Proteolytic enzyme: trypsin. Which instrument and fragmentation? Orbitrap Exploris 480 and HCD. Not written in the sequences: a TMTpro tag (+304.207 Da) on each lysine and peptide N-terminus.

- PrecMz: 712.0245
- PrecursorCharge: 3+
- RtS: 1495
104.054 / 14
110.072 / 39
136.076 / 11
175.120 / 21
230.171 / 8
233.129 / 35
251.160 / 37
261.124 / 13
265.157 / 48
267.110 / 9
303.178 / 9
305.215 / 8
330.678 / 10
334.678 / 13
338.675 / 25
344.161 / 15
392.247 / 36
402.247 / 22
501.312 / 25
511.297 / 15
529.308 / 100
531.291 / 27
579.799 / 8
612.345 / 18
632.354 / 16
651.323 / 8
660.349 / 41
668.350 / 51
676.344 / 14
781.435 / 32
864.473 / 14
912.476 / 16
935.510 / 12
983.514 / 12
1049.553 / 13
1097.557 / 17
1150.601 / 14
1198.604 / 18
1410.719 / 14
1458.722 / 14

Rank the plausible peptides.
SHM(ox)PYTNAMIHEVQR - 99%

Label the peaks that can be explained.
175.120 -> y1, 303.178 -> y2, 402.247 -> y3, 531.291 -> y4, 668.350 -> y5, 334.678 -> y5++, 781.435 -> y6, 912.476 -> y7, 983.514 -> y8, 1097.557 -> y9, 1198.604 -> y10, 1458.722 -> y12, 392.247 -> b1, 529.308 -> b2, 265.157 -> b2++, 676.344 -> b3, 338.675 -> b3++, 651.323 -> y5-NH3, 511.297 -> b2-H2O, 612.345 -> b3-CH4SO, 501.312 -> a2, 233.129 -> int PY-CO, 261.124 -> int PY, 267.110 -> int HE, 104.054 -> imm M, 110.072 -> imm H, 136.076 -> imm Y, 305.215 -> whole tag